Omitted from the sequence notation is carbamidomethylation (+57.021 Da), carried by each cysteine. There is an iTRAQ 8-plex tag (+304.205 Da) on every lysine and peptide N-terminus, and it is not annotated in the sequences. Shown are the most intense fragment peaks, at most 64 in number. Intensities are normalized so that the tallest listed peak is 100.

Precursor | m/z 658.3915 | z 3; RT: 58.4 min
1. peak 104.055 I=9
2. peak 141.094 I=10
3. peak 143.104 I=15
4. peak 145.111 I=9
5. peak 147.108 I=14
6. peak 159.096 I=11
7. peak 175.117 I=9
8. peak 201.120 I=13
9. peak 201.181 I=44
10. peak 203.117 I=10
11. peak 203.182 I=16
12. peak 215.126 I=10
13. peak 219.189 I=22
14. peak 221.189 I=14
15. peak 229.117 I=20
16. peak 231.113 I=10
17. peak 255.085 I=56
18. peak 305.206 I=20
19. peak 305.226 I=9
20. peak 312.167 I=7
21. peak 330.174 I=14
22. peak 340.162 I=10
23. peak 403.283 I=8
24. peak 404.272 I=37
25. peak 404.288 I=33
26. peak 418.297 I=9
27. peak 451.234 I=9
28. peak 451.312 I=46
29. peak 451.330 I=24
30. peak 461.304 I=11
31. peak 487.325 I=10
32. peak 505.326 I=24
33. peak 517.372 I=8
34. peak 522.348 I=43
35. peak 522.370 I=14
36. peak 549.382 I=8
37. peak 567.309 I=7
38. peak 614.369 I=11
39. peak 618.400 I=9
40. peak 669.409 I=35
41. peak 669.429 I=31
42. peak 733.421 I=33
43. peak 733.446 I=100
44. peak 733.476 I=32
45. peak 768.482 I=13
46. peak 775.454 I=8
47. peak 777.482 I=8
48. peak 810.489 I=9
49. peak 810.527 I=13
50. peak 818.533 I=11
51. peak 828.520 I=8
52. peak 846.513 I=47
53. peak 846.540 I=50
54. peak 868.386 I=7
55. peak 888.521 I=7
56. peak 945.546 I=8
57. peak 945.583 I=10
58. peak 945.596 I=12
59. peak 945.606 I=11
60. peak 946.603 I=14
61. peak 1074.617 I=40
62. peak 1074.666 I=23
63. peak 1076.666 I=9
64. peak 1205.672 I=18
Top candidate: VTLDLVEMVFAK (confidence 0.55) or VTIDLVEMVFAK (confidence 0.45)
Neutral mass: 1972.153 Da
Explained peaks for the first candidate: y1 +K = 451.312, y2 +A = 522.348, y3 +F = 669.429, y4 +V = 768.482, b1 +V = 404.288, b2 +T = 505.326, b3 +L = 618.400, b4 +D = 733.446, b5 +L = 846.513, b6 +V = 945.596, b7 +E = 1074.617, b8 +M = 1205.672, b2-H2O = 487.325, b5-H2O = 828.520, imm. M = 104.055, b6 13C = 946.603

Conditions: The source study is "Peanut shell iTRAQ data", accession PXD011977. Material from Arachis hypogaea was analysed. Experimental condition: run type: fraction series; material: shell; extract: high-pH reversed-phase peptide fraction; itraq channels: mixed treatment conditions. Proteolysis was carried out with trypsin. The instrument used was TripleTOF 5600.